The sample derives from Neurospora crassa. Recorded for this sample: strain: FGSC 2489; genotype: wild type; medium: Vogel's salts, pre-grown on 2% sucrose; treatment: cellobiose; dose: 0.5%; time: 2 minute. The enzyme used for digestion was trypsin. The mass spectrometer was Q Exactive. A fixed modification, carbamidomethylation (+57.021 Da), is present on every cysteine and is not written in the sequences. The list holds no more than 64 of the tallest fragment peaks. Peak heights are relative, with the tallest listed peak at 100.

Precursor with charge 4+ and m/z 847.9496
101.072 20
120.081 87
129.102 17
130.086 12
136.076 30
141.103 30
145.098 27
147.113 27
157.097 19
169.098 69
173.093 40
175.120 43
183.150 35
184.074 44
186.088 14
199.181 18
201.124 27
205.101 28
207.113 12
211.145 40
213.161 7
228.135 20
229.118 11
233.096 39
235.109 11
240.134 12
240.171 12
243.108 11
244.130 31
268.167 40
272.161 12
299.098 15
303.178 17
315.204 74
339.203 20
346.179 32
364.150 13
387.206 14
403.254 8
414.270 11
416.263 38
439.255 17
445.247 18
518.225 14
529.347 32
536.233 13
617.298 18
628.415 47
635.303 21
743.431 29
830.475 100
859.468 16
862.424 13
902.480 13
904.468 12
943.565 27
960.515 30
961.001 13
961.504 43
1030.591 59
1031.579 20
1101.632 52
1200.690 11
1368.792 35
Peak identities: y(7) = 830.475; imm F = 120.081; internal-PA = 169.098; y(9) = 1030.591; y(10) = 1101.632; y(5) = 628.415; y(1) = 175.120; b(9) = 961.504; b(2) = 173.093; internal-PAV = 268.167; internal-LP = 211.145; y(3) = 416.263; internal-LP-CO = 183.150; y(13) = 1368.792; y(4) = 529.347; b(3) = 244.130; internal-PA-CO = 141.103; imm Y = 136.076; y(6) = 743.431; internal-SL = 201.124; y(8) = 943.565; a(2) = 145.098; b(6) = 635.303; imm Q = 101.072; internal-LN = 228.135; internal-PAVA = 339.203; b(6)-H2O = 617.298; y(2) = 303.178; b(5)-H2O = 518.225; internal-NA = 186.088; b(5) = 536.233; b(8) = 862.424; internal-AYE = 364.150; internal-AY-CO = 207.113; internal-ASL = 272.161; internal-EV = 229.118; internal-QN = 243.108; y(11) = 1200.690; internal-AY = 235.109; internal-VL = 213.161
What it could be:
- TAAYEVLNVFVQNAANDSLPAVASLSDVILQR (confidence 99%)
PTMs: none
Formula: C150H242N40O49
Monoisotopic mass: 3387.7674 Da
Bonds covered: 18 of 31
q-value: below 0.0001
Organism: Neurospora crassa
Precursor neutral mass: 3387.769 Da